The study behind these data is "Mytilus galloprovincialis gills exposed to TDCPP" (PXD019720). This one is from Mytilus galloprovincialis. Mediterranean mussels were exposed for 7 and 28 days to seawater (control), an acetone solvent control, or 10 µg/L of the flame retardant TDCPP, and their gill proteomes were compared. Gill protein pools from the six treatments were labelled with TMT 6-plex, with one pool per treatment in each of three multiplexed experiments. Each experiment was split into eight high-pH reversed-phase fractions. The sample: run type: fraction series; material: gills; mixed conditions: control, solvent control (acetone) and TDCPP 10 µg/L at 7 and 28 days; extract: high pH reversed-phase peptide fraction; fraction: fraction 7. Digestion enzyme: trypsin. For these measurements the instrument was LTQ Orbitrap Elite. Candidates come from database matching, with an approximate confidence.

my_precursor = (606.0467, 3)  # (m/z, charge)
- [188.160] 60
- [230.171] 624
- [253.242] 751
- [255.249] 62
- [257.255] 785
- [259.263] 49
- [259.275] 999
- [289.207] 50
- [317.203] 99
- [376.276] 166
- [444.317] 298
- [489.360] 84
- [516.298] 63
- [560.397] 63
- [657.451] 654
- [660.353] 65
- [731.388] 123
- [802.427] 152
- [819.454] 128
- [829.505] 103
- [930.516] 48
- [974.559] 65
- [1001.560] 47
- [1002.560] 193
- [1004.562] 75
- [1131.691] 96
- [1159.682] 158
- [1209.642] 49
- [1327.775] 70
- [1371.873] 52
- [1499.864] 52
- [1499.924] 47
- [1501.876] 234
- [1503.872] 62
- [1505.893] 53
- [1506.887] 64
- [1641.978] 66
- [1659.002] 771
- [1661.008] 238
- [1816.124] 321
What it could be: {"[+229.1629]-SQASGAAK[+229.1629]PAIK[+229.1629]": "99%"}
Formula: C72[13C]12H145N18[15N]3O22
Calculated mass: 1815.1187 Da
Mass error: -0.2 ppm
Backbone bonds with an ion: 10 of 11
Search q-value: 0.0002
Protein: Uncharacterized protein (MGAL_10B086790, A0A8B6C5U0)
Position in protein: 174-185
Taxon: Mytilus galloprovincialis
Residues whose order the peaks leave open: S4-G5
Fragment matches:
- [188.160] 60 "unknown"
- [230.171] 624 "intact tag"
- [253.242] 751 "unknown"
- [255.249] 62 "unknown"
- [257.255] 785 "unknown"
- [259.263] 49 "unknown"
- [259.275] 999 "unknown"
- [289.207] 50 "a1"
- [317.203] 99 "b1"
- [376.276] 166 "y1"
- [444.317] 298 "unknown"
- [489.360] 84 "y2"
- [516.298] 63 "b3"
- [560.397] 63 "y3"
- [657.451] 654 "y4"
- [660.353] 65 "b5"
- [731.388] 123 "b6"
- [802.427] 152 "b7"
- [819.454] 128 "unknown"
- [829.505] 103 "unknown"
- [930.516] 48 "unknown"
- [974.559] 65 "unknown"
- [1001.560] 47 "unknown"
- [1002.560] 193 "unknown"
- [1004.562] 75 "unknown"
- [1131.691] 96 "a8"
- [1159.682] 158 "b8"
- [1209.642] 49 "unknown"
- [1327.775] 70 "b10"
- [1371.873] 52 "y10"
- [1499.864] 52 "unknown"
- [1499.924] 47 "y11"
- [1501.876] 234 "unknown"
- [1503.872] 62 "unknown"
- [1505.893] 53 "unknown"
- [1506.887] 64 "unknown"
- [1641.978] 66 "unknown"
- [1659.002] 771 "unknown"
- [1661.008] 238 "unknown"
- [1816.124] 321 "precursor"